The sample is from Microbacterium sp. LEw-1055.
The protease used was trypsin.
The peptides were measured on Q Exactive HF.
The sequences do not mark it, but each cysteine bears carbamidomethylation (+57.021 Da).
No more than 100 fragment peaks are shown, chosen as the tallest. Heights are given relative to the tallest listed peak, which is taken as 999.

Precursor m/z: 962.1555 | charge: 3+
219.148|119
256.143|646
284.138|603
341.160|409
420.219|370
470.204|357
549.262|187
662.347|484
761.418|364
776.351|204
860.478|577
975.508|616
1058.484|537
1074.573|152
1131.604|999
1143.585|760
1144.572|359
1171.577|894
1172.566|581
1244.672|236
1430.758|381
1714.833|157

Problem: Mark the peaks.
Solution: 219.15: a2; 256.14: int PW-CO; 284.14: int PW; 341.16: int PWG; 420.22: y4; 470.20: int PWGE; 549.26: y5; 662.35: y6; 761.42: y7; 776.35: b6; 860.48: y8; 975.51: y9; 1058.48: b9; 1074.57: y10; 1131.60: y11; 1171.58: b10; 1244.67: y12; 1430.76: y14

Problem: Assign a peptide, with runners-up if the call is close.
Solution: VFEERDPANLPWGELGVDVVIESTGR [0.99]

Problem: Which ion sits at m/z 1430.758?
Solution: For m/z 1430.758, the assignment is y14: the last 14 residues (GELGVDVVIESTGR), charge 1+.

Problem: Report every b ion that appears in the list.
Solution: b6, b9 and b10.

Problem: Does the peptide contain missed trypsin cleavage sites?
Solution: Uncut after R5; total 1.